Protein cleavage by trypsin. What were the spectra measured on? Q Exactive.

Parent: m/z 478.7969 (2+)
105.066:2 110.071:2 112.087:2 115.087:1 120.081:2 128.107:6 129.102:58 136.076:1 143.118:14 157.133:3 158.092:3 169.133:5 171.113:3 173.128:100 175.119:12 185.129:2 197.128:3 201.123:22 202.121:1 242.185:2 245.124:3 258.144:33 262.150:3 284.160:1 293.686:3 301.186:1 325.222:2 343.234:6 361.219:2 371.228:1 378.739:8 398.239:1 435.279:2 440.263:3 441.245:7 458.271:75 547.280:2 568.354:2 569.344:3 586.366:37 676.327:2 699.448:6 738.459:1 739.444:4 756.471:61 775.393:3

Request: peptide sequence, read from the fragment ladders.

Taking the precursor at m/z 478.7969 with its charge of 2+, we get a neutral mass of 955.579 Da.

Stepping through the y ions from the C-terminus, beginning from water plus a proton (19.018):
y1 175.119: +156.101 = R
y2 262.150: +87.031 = S
y3 361.219: +99.069 = V
y4 458.271: +97.052 = P
y5 586.366: +128.095 = K
y6 699.448: +113.082 = L/I
y7 756.471: +57.023 = G
Gap between the last y ion and the whole peptide (MH+): 200.12 = a gap that could be L/I + S, or T + V

b series, reading in from the N-terminus, initial value a proton (1.007):
b2 201.123: +200.116 = a gap that could be L/I + S, or T + V
b3 258.144: +57.021 = G
b4 371.228: +113.084 = L/I

That gives {200.116}GLKPVSR; these steps do not settle the rest. Each L may be isoleucine.

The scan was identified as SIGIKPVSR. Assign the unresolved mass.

SI accounts for the 200.116 gap (calc. 200.116).
The peptide's calculated mass is 955.581 Da.

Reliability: 99%
Fragment assignments:
175.119	y1+
262.150	y2+
361.219	y3+
458.271	y4+
586.366	y5+
293.686	y5++
699.448	y6+
756.471	y7+
378.739	y7++
435.279	y8++
201.123	b2+
258.144	b3+
371.228	b4+
158.092	y1-NH3+
245.124	y2-NH3+
440.263	y4-H2O+
441.245	y4-NH3+
568.354	y5-H2O+
569.344	y5-NH3+
738.459	y7-H2O+
739.444	y7-NH3+
173.128	a2+
343.234	a4+
143.118	int IG-CO
169.133	int PV-CO
171.113	int IG
197.128	int PV
242.185	int IK
284.160	int PVS
325.222	int KPV
112.087	imm(R-NH3)